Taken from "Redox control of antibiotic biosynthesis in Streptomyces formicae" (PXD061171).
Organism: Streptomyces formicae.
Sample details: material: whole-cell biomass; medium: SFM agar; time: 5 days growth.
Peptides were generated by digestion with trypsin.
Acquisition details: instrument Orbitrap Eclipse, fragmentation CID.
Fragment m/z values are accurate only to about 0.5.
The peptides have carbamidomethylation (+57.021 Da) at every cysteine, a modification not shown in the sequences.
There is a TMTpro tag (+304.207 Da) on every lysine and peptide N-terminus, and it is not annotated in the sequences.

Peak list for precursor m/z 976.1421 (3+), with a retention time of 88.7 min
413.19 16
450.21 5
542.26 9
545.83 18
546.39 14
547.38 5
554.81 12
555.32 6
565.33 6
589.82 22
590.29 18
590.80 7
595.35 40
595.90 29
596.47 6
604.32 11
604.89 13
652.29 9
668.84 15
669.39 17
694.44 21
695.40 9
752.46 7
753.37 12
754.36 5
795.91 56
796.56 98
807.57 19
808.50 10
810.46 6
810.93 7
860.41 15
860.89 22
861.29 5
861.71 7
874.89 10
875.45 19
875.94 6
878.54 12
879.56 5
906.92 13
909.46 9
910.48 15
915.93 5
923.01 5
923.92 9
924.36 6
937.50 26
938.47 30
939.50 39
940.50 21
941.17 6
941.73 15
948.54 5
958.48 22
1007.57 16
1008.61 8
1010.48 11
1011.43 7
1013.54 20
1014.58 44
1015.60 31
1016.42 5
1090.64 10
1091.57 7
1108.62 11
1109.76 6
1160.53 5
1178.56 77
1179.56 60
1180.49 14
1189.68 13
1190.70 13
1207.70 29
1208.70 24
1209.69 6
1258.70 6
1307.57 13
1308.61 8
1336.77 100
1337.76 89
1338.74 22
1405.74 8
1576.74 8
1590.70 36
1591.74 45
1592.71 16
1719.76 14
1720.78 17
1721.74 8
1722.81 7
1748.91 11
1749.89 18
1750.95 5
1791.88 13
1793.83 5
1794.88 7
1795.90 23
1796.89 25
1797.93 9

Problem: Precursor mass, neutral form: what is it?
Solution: Take the m/z, subtract 1.00728, multiply what remains by 3, and you get 2925.404 Da.

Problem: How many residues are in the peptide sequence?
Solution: The peptide has 25 residues.

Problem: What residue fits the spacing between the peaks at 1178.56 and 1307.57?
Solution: The separation is 129.01, consistent with glutamate (E) at residue mass 129.04.

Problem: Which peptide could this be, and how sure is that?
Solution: IFEIAETVEPDAEPAAGETSDSSTR (confidence 99%)

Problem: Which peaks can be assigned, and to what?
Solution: 450.21 y4, 589.82 y12^2, 652.29 y6, 694.44 b3, 695.40 b3 M+1, 753.37 y7, 754.36 y7 M+1, 795.91 y16^2, 807.57 b4, 808.50 b4 M+1, 810.46 b12^2, 860.41 y17^2, 874.89 b13^2, 878.54 b5, 879.56 b5 M+1, 939.50 y9, 940.50 y9 M+1, 1007.57 b6, 1008.61 b6 M+1, 1010.48 y10, 1011.43 y10 M+1, 1090.64 b7-H2O, 1091.57 b7-H2O M+1, 1108.62 b7, 1109.76 b7 M+1, 1160.53 y12-H2O, 1178.56 y12, 1179.56 y12 M+1, 1189.68 b8-H2O, 1207.70 b8, 1208.70 b8 M+1, 1307.57 y13, 1308.61 y13 M+1, 1336.77 b9, 1337.76 b9 M+1, 1590.70 y16, 1591.74 y16 M+1, 1719.76 y17, 1720.78 y17 M+1, 1748.91 b13

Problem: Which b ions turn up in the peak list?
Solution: b3, b4, b5, b6, b7, b8, b9, b12 and b13.